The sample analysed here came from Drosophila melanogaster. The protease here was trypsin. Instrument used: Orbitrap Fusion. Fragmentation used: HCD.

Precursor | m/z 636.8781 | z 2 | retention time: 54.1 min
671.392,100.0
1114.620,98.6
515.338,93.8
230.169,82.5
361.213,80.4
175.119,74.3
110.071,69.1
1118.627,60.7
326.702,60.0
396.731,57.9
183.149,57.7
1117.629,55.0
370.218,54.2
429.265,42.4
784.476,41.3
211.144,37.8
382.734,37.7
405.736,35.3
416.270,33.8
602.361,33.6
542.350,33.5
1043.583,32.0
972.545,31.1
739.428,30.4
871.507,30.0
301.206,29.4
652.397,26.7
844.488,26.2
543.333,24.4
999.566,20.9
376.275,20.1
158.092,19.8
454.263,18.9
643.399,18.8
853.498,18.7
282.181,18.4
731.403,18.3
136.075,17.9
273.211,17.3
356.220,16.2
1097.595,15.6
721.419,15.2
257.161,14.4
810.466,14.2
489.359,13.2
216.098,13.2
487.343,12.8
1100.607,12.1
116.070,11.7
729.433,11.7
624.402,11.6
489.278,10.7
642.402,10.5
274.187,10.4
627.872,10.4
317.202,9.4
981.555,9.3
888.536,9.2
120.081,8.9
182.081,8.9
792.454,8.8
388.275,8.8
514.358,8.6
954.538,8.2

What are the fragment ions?
y(1) (175.119) | y(2) (274.187) | y(4) (489.278) | y(5) (602.361) | y(6) (731.403) | y(7) (844.488) | y(8) (972.545) | b(1) (301.206) | b(2) (429.265) | b(3) (542.350) | b(4) (671.392) | b(5) (784.476) | b(6) (871.507) | b(7) (999.566) | y(1)-NH3 (158.092) | y(2)-NH3 (257.161) | y(8)-H2O (954.538) | b(6)-H2O (853.498) | b(7)-H2O (981.555) | a(1) (273.211) | a(3) (514.358) | a(4) (643.399) | precursor-H2O^2 (627.872) | internal LEL (356.220) | whole tag (230.169)

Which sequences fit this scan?
[TMT6plex]-AQLELSQVR - very high, 99%

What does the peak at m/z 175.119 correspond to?
The peak at m/z 175.119 belongs to y(1), i.e. the last residue (R), charge 1+.

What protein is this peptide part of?
Myosin heavy chain, muscle (Mhc, P05661), residues 1560 to 1568 (shared; other genes: 1).

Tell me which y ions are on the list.
y1, y2, y4, y5, y6, y7 and y8.

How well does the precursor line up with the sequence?
The m/z should be 636.8773 in theory, so the error is +1.3 ppm.